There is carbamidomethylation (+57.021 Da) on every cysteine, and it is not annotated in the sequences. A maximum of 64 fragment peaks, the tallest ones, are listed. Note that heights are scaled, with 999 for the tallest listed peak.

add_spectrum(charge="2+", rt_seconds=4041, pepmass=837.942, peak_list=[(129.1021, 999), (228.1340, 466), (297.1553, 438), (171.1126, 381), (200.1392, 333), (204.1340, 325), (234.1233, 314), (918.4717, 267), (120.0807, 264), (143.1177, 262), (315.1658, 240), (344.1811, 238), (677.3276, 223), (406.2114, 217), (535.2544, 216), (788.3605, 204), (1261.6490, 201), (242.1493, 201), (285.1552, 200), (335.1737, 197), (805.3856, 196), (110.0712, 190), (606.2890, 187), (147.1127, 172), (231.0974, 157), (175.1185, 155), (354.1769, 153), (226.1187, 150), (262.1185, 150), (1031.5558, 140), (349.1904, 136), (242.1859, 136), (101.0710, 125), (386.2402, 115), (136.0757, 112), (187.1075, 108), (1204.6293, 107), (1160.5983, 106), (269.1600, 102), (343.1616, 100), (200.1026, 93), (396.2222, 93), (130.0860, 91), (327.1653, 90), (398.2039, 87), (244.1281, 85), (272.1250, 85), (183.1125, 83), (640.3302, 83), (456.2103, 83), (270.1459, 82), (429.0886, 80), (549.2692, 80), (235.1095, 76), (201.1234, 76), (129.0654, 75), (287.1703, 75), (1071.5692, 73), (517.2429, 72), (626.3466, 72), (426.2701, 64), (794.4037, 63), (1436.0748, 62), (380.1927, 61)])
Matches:
1. VAGSVTELIQAAEAMKG | 99%
Modified residues: none
Elemental formula: C71H123N19O25S
Theoretical neutral mass: 1673.8658 Da
Cleavages seen: 14 of 16
Protein match: Talin-1 (TLN1, Q9Y490)
Fragment matches: 204.1340 y2, 335.1737 y3, 406.2114 y4, 535.2544 y5, 606.2890 y6, 677.3276 y7, 805.3856 y8, 918.4717 y9, 1031.5558 y10, 1160.5983 y11, 1261.6490 y12, 171.1126 b2, 228.1340 b3, 315.1658 b4, 187.1075 y2-17, 517.2429 y5-18, 788.3605 y8-17, 297.1553 b4-18, 396.2222 b5-18, 143.1177 a2, 200.1392 a3, 287.1703 a4, 129.0654 internal AG, 183.1125 internal VT-18, 200.1026 internal QA, 201.1234 internal VT, 226.1187 internal GSV-18, 231.0974 internal TE, 242.1493 internal IQ, 244.1281 internal GSV, 272.1250 internal AAE, 343.1616 internal AAEA, 344.1811 internal TEL, 426.2701 internal LIQA, 101.0710 imm Q

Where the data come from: Sample species: Homo sapiens. Sample conditions: clinical group: histologically normal; time: adult; material: platelets; extract: SDS-PAGE gel protein fractionation; method: gel fractionation, LTQ Orbitrap Velos; fraction: 37. Fragmentation | HCD.